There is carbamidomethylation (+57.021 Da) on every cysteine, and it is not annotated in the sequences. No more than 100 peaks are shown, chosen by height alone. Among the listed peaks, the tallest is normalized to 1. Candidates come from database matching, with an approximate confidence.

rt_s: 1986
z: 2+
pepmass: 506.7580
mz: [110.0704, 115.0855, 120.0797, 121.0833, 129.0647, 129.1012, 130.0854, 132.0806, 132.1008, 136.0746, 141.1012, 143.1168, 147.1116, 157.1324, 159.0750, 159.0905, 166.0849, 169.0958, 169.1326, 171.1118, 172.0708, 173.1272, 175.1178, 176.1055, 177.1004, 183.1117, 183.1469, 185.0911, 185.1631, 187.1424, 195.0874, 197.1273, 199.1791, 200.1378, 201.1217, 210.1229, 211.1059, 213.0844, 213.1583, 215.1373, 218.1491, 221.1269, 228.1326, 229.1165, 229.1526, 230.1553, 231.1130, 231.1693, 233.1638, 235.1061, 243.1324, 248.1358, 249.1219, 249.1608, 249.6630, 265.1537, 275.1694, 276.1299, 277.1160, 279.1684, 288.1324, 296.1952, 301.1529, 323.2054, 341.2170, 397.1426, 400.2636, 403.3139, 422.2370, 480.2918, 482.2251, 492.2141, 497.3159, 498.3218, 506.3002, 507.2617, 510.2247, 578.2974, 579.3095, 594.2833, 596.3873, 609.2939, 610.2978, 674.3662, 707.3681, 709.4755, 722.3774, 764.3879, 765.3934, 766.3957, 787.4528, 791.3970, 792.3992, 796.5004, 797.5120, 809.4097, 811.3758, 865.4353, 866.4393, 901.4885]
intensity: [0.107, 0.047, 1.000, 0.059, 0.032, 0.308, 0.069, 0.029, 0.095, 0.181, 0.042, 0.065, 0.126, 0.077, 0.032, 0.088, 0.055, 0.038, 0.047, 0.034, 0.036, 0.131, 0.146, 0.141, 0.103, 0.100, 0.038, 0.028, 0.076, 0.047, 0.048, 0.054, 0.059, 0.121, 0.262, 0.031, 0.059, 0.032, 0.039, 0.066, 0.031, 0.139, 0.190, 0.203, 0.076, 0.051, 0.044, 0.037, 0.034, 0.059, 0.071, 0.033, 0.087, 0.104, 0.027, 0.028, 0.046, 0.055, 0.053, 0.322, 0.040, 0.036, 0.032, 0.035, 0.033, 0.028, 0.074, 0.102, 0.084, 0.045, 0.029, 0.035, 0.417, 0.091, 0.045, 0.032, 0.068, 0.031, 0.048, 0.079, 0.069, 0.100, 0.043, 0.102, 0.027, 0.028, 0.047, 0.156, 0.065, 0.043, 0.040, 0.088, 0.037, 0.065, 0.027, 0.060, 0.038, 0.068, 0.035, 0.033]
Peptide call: FTGLGDFGAK
Certainty: 0.99
Modified residues: none | Chemical formula: C47H69N11O14 | Error: -1.1 ppm | Share of listed intensity explained: 37% | Backbone bonds with an ion: 8 of 9 | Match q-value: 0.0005 | Termini: one end was not made by the enzyme | Residues whose order the peaks leave open: G5-D6
Peak annotations: 120.0797 F immonium; 121.0833 F immonium iso1; 129.1012 y1-H2O; 130.0854 y1-NH3; 147.1116 y1; 200.1378 y2-H2O; 201.1217 y2-NH3; 218.1491 y2; 221.1269 a2; 228.1326 internal GLG; 231.1130 b2-H2O; 249.1219 b2; 275.1694 y3; 276.1299 internal FGA; 288.1324 b3-H2O; 422.2370 y4; 594.2833 y6; 707.3681 y7; 764.3879 y8; 765.3934 y8 iso1; 766.3957 y8 iso2; 865.4353 y9; 866.4393 y9 iso1

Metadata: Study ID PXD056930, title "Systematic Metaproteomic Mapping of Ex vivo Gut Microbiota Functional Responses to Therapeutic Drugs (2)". Recorded for this sample: organism: human gut metagenome; material: feces (ex vivo cultured gut microbiota). Digestion was done with trypsin. Run on Orbitrap Exploris 480, fragmented with HCD.